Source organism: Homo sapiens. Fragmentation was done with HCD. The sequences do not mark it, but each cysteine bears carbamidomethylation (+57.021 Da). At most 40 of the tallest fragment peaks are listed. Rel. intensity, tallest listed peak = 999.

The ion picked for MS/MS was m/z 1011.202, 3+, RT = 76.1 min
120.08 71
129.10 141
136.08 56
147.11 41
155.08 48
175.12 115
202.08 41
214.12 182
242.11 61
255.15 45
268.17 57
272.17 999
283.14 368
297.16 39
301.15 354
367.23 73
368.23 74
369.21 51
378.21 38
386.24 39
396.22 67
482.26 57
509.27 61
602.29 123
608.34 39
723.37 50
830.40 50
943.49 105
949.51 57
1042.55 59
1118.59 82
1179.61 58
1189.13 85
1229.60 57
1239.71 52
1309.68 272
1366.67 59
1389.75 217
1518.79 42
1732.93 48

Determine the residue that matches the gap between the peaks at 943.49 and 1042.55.
Subtraction gives 99.06, which matches the residue mass of valine (V) (99.07).

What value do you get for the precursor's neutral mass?
3030.584 Da = 3 × (m/z − 1.00728).

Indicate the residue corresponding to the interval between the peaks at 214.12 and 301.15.
The observed gap, 87.03, agrees with the residue mass of serine (S), 87.03.

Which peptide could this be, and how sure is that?
VNSLPGSPGLVDYTLEPLHVLLDSQDPR
Confidence: almost certain, 99%
Could also be: none in contention

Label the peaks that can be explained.
y1+ 175.12, y2+ 272.17, y5+ 602.29, y7+ 830.40, y8+ 943.49, y9+ 1042.55, y10+ 1179.61, y12+ 1389.75, y13+ 1518.79, y15+ 1732.93, y21++ 1189.13, y24++ 1309.68, b2+ 214.12, b3+ 301.15, y2-NH3+ 255.15, b3-H2O+ 283.14, b4-H2O+ 396.22, b12-H2O+ 1118.59, int PG 155.08, int NS 202.08, int PGS 242.11, int LPG 268.17, int PGLV 367.23, int PGLVD 482.26, int PGSPGL 509.27, immonium Y 136.08

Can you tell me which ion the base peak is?
The identity of the m/z 272.17 peak is y2+: the last 2 residues (PR), charge 1+.

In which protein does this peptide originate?
Perforin-1 (PRF1, P14222), residues 329 to 356.

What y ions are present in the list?
y1, y2, y5, y7, y8, y9, y10, y12, y13, y15, y21 and y24.

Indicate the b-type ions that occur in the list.
b2 and b3.